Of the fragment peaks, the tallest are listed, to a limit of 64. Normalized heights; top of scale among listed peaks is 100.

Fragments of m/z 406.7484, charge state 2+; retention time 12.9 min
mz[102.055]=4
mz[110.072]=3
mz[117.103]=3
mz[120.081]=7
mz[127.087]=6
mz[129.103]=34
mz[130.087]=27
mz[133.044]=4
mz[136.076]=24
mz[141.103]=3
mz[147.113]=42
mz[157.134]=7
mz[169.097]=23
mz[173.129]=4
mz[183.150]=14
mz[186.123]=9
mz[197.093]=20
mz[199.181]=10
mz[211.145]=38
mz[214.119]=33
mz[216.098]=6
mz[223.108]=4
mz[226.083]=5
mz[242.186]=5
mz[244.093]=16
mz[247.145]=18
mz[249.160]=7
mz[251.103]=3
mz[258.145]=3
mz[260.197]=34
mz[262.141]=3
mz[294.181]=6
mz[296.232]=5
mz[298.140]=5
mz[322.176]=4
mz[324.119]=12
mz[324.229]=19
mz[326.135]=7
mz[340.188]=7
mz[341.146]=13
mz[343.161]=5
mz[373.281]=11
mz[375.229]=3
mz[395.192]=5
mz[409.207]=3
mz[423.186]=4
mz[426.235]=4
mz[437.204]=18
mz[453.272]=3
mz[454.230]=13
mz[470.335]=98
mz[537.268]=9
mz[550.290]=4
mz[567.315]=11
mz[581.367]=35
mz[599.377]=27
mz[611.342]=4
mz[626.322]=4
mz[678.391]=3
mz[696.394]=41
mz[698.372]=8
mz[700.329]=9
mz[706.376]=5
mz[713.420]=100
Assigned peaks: 147.113 [y(1)] | 260.197 [y(2)] | 373.281 [y(3)] | 470.335 [y(4)] | 599.377 [y(5)] | 713.420 [y(6)] | 214.119 [b(2)] | 343.161 [b(3)] | 129.103 [y(1)-H2O] | 130.087 [y(1)-NH3] | 242.186 [y(2)-H2O] | 581.367 [y(5)-H2O] | 696.394 [y(6)-NH3] | 197.093 [b(2)-NH3] | 326.135 [b(3)-NH3] | 423.186 [b(4)-NH3] | 186.123 [a(2)] | 183.150 [internal PL-CO] | 211.145 [internal PL] | 216.098 [internal NE-CO] | 226.083 [internal NE-H2O] | 244.093 [internal NE] | 322.176 [internal EPL-H2O] | 324.229 [internal PLI] | 340.188 [internal EPL] | 341.146 [internal NEP] | 453.272 [internal EPLI] | 454.230 [internal NEPL] | 102.055 [Imm-E]
Likeliest peptide: VNEPLIK
Estimated confidence: 99%
Mods: none
Molecular formula: C37H65N9O11
Precursor error: +2.3 ppm
Intensity explained: 73%
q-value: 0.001
Organism: Plasmodium falciparum
Precursor neutral mass: 811.482 Da
Residues the ladder does not order: none

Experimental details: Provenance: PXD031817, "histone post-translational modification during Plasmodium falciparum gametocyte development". Sample origin: Plasmodium falciparum 3D7. Cleavage enzyme: trypsin. The peptides were measured on Q Exactive Plus.